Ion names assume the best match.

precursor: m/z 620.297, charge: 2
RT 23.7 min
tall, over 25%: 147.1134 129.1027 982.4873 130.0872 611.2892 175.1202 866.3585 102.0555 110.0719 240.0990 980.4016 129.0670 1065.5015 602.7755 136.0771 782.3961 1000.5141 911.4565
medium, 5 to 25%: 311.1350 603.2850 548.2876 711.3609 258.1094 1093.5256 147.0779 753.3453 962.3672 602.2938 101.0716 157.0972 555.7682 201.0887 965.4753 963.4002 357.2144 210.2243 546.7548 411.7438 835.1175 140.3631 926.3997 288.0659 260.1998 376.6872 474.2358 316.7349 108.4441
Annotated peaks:
| m/z | ion |
|---|---|
| 147.1134 | y1 |
| 260.1998 | y2 |
| 711.3609 | y6 |
| 782.3961 | y7 |
| 911.4565 | y8 |
| 982.4873 | y9 |
| 555.7682 | y10²⁺ |
| 258.1094 | b2 |
| 866.3585 | b8 |
| 980.4016 | b9 |
| 129.1027 | y1-H2O |
| 130.0872 | y1-NH3 |
| 357.2144 | y3-NH3 |
| 965.4753 | y9-NH3 |
| 1093.5256 | y10-NH3 |
| 240.0990 | b2-H2O |
| 311.1350 | b3-H2O |
| 962.3672 | b9-H2O |
| 102.0555 | a1 |
| 611.2892 | precursor-H2O²⁺ |
| 201.0887 | internal-AE |
| 101.0716 | imm Q |
Peptide matches: {"EQAEASIDNLK plus a sodium ion in place of a proton (+21.982 Da), site not determined": 0.90}
Protein: Protein ZEO1 (ZEO1, Q08245) | Residues: 35-45 | Precursor neutral mass: 1238.579 Da

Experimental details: Species: Saccharomyces cerevisiae. Experimental condition: material: mitochondria; genotype: fmp40 deletion; method: Orbitrap Exploris 480, DDA positive mode. Protease used: trypsin. The fragments were produced by HCD.